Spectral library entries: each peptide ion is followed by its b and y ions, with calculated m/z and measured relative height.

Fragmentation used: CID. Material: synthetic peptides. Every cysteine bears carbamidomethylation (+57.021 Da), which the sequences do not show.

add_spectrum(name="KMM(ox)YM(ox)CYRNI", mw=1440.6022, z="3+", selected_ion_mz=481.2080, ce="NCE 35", m_z=[204.093, 246.145, 260.143, 283.158, 359.142, 363.174, 402.246, 407.178, 436.691, 439.157, 518.223, 520.689, 565.309, 570.241, 598.740, 655.761, 657.261, 717.277, 725.340, 872.375, 877.307], int=[8, 35, 16, 70, 512, 172, 457, 137, 170, 340, 103, 163, 328, 193, 100, 1000, 467, 103, 403, 9, 23], assignment=["b3++", "y2", "b2", "y4++", "b5++", "y5++", "y3", "b3", "y6++", "b6++", "y7++", "b7++", "y4", "b4", "b8++", "b9++", "y9++", "b5", "y5", "y6", "b6"])

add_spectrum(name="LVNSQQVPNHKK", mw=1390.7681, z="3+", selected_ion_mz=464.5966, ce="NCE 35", m_z=[147.113, 206.637, 213.160, 263.658, 275.208, 312.185, 327.203, 412.267, 414.235, 489.778, 526.310, 533.294, 542.293, 559.291, 590.315, 623.339, 623.362, 639.849, 670.352, 722.431, 769.420, 850.489, 980.516], int=[1, 1, 93, 1, 2, 15, 14, 11, 5, 13, 9, 77, 14, 5, 1000, 30, 30, 85, 7, 2, 3, 2, 1], assignment=["y1", "y3++", "b2", "y4++", "y2", "y5++", "b3", "y3", "b4", "y8++", "y4", "y9++", "b5", "b10++", "y10++", "b11++", "y5", "y11++", "b6", "y6", "b7", "y7", "b9"])

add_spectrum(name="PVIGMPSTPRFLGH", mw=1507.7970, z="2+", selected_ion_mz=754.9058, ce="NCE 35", m_z=[213.098, 310.213, 326.182, 367.234, 473.251, 498.274, 506.272, 571.792, 592.318, 595.327, 600.303, 629.352, 648.860, 656.845, 677.371, 682.359, 706.379, 726.405, 783.407, 827.452, 880.460, 914.484, 1011.537, 1036.561, 1142.578, 1183.629, 1199.599, 1296.713, 1312.683, 1353.735, 1411.751], int=[2, 32, 6, 81, 6, 137, 104, 18, 5, 61, 25, 9, 17, 248, 10, 12, 24, 138, 23, 26, 3, 34, 1000, 7, 48, 11, 135, 35, 43, 51, 1], assignment=["y2", "b3", "y3", "b4", "y4", "b5", "y9++", "y10++", "b11++", "b6", "y11++", "y5", "b12++", "y12++", "b13++", "b7", "y13++", "y6", "b8", "y7", "b9", "y8", "y9", "b10", "y10", "b11", "y11", "b12", "y12", "b13", "y13"])

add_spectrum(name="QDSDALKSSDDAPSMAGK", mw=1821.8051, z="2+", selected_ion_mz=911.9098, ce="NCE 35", m_z=[275.171, 331.125, 406.212, 446.152, 446.197, 466.720, 493.244, 517.189, 524.233, 533.229, 590.297, 597.277, 617.265, 630.273, 653.819, 661.334, 689.338, 709.307, 746.851, 758.368, 774.828, 776.361, 790.367, 810.346, 838.857, 845.400, 847.880, 891.388, 932.432, 978.420, 1047.459, 1065.452, 1162.486, 1193.547, 1233.523, 1306.631, 1330.576, 1377.668, 1492.695, 1548.648, 1579.727, 1619.685, 1676.707, 1694.754], int=[38, 4, 45, 36, 36, 11, 40, 31, 5, 43, 352, 63, 11, 77, 44, 1000, 238, 5, 90, 61, 13, 450, 479, 116, 65, 34, 239, 67, 15, 167, 149, 728, 302, 284, 82, 80, 14, 95, 15, 34, 7, 30, 16, 9], assignment=["y3", "b3", "y4", "b4", "y9++", "b9++", "y5", "b5", "b10++", "y11++", "y6", "y12++", "b12++", "b6", "y13++", "y7", "y14++", "b14++", "y15++", "b7", "b15++", "y8", "y16++", "b16++", "b17++", "b8", "y17++", "y9", "b9", "y10", "b10", "y11", "b11", "y12", "b12", "y13", "b13", "y14", "y15", "b15", "y16", "b16", "b17", "y17"])

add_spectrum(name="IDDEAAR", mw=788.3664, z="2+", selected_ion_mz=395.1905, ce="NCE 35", m_z=[175.119, 229.118, 246.156, 317.193, 344.145, 446.236, 473.188, 544.225, 561.263, 615.262, 676.290], int=[105, 470, 102, 290, 91, 126, 75, 48, 1000, 30, 402], assignment=["y1", "b2", "y2", "y3", "b3", "y4", "b4", "b5", "y5", "b6", "y6"])

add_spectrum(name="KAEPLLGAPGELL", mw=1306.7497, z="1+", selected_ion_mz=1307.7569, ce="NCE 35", m_z=[374.229, 426.235, 431.250, 528.303, 539.319, 599.340, 652.403, 656.361, 709.424, 769.445, 780.461, 877.514, 882.529, 934.536, 979.582, 1063.578, 1108.625, 1176.662, 1179.662], int=[1, 4, 1, 247, 25, 35, 246, 16, 97, 47, 1000, 28, 7, 37, 373, 381, 40, 615, 32], assignment=["y3", "b4", "y4", "y5", "b5", "y6", "b6", "y7", "b7", "y8", "b8", "b9", "y9", "b10", "y10", "b11", "y11", "b12", "y12"])